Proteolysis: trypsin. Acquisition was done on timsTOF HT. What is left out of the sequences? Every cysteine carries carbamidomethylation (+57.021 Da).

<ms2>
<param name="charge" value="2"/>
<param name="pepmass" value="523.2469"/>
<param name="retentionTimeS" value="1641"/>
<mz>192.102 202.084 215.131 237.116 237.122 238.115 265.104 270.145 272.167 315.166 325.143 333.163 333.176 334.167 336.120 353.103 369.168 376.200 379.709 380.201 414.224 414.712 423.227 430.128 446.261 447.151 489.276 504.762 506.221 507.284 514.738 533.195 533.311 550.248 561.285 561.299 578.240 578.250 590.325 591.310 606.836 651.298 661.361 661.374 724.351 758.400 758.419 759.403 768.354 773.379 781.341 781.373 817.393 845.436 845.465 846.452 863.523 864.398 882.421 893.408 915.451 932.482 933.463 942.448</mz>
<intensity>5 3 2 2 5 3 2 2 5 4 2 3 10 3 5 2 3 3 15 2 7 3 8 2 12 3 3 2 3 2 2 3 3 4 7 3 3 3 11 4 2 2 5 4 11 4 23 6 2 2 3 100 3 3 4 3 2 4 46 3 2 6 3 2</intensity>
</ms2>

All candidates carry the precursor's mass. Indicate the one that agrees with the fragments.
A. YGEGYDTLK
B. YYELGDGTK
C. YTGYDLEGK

The answer is YTGYDLEGK, option C. The matched b and y ions number 1 for A, 2 for B and 6 for C.

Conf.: high
What each peak is: y_7 781.373, y_8 882.421, y_4 446.261, y_6 724.351, y_3 333.176, y_5 561.285, a_2 237.122, GYD internal 336.120, y_3-18 315.166